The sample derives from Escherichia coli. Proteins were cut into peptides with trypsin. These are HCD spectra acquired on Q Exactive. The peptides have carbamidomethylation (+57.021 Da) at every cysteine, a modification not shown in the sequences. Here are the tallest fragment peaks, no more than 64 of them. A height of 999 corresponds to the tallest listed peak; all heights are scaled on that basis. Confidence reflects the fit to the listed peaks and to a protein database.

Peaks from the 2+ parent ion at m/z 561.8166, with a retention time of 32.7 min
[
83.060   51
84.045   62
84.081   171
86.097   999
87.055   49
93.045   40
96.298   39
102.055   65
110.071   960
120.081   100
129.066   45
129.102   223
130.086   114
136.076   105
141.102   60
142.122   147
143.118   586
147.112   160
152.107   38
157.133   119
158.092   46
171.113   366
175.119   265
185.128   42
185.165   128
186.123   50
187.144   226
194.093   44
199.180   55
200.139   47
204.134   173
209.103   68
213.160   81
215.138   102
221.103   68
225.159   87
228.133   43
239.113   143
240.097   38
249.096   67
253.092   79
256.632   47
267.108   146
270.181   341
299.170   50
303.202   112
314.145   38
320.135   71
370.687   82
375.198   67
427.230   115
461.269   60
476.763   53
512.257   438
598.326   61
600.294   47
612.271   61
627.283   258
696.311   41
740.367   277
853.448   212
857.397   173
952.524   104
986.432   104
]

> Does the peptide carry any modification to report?
No, none.

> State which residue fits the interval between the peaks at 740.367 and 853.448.
The two peaks differ by 113.081; this matches leucine or isoleucine (L/I), residue mass 113.084.

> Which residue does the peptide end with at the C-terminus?
The residue is arginine (R).

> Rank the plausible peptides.
GIVLLDHAER
Confidence: very strong, 99%

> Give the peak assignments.
y1	175.119
y3	375.198
y4	512.257
y5	627.283
y5^2	314.145
y6	740.367
y6^2	370.687
y7	853.448
y7^2	427.230
y8	952.524
y8^2	476.763
b2	171.113
b3	270.181
y1-NH3	158.092
a2	143.118
int. IV-CO	185.165
int. HA	209.103
int. IV	213.160
int. DH	253.092
imm(E-H2O)	84.045
imm(L/I)	86.097
imm(E)	102.055
imm(H)	110.071